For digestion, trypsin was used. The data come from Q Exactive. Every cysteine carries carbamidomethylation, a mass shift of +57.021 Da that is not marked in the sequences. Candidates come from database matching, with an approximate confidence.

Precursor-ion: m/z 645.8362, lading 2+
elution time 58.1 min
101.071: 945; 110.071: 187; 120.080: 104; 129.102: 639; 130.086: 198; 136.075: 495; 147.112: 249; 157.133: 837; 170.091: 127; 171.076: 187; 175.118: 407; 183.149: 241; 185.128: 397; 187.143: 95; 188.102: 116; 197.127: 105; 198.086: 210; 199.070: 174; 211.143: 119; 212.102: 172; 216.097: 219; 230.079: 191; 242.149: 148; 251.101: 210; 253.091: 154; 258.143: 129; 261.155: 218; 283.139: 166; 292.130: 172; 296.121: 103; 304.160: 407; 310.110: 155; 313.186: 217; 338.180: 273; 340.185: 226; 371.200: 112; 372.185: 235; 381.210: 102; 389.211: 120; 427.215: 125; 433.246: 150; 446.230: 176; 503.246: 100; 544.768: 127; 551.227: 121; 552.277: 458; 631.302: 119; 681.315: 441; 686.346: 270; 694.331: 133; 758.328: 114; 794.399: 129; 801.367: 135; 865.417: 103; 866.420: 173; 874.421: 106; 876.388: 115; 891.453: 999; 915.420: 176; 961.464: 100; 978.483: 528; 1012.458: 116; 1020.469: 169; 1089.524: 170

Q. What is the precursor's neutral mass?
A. 1289.658 Da; that is (m/z − 1.00728) times 2.

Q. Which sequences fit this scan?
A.
1. ALQSPIEYQNK: 99%

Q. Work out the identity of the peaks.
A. 147.11 (y1 +K), 261.16 (y2 +N), 389.21 (y3 +Q), 552.28 (y4 +Y), 681.32 (y5 +E), 794.40 (y6 +I), 891.45 (y7 +P), 446.23 (y7^2), 978.48 (y8 +S), 185.13 (b2 +AL), 313.19 (b3 +Q), 129.10 (y1-18), 130.09 (y1-17), 371.20 (y3-18), 372.19 (y3-17), 874.42 (y7-17), 961.46 (y8-17), 1089.52 (y9-17), 544.77 (y9-18^2), 157.13 (a2), 183.15 (internal PI-28), 188.10 (internal QS-28), 198.09 (internal QS-18), 211.14 (internal PI), 216.10 (internal QS), 242.15 (internal LQ), 292.13 (internal YQ), 340.19 (internal PIE), 427.22 (internal SPIE), 503.25 (internal PIEY), 631.30 (internal PIEYQ), 101.07 (Imm-Q), 136.08 (Imm-Y)

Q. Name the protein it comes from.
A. TRIO (MEDL_15684, A0A8S3QWA5), residues 544 to 554.